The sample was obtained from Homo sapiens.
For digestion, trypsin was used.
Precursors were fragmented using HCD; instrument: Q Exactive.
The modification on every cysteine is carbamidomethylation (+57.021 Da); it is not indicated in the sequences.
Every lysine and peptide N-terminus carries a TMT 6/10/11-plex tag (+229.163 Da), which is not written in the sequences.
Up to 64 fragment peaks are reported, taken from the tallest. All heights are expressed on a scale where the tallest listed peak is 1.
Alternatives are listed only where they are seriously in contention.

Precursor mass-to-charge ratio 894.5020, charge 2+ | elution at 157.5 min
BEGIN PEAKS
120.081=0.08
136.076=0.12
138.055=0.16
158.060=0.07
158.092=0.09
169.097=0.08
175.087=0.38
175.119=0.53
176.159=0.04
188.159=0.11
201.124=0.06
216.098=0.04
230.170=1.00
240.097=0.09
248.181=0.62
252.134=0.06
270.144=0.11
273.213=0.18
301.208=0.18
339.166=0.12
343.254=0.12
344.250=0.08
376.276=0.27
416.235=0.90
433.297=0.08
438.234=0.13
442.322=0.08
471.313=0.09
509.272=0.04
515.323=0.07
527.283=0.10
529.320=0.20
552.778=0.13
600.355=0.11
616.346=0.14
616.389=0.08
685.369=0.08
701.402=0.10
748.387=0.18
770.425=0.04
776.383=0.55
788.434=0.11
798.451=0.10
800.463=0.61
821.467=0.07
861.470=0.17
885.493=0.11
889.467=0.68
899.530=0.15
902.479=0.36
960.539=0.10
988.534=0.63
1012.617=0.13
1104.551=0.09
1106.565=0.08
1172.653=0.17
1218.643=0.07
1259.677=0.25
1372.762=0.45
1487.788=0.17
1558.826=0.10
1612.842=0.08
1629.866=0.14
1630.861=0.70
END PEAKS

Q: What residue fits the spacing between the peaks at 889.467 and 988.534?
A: The peaks are 99.067 apart, matching valine (V) with residue mass 99.068.

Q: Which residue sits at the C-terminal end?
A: Arginine, written R.

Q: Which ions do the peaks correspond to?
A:
- 175.12: y1
- 800.46: y8
- 899.53: y9
- 1012.62: y10
- 1172.65: y11
- 1259.68: y12
- 1372.76: y13
- 1487.79: y14
- 301.21: b1
- 416.24: b2
- 529.32: b3
- 616.35: b4
- 776.38: b5
- 889.47: b6
- 988.53: b7
- 158.09: y1-NH3
- 273.21: a1
- 748.39: a5
- 861.47: a6
- 960.54: a7
- 885.49: precursor-H2O^2
- 169.10: int. PA
- 201.12: int. LS
- 252.13: int. PAT-H2O
- 270.14: int. PAT
- 527.28: int. PATSVA
- 230.17: tag ion

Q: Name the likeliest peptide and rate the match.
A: ADLSCLVPATSVAVR [firm]

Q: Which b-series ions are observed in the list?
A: b1, b2, b3, b4, b5, b6 and b7.

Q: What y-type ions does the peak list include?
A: y1, y8, y9, y10, y11, y12, y13 and y14.

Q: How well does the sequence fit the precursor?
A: Calculated m/z: 894.4980; error: +4.5 ppm.

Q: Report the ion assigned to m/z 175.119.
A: m/z 175.119 is assigned as y1, that is, the last residue (R), charge 1+.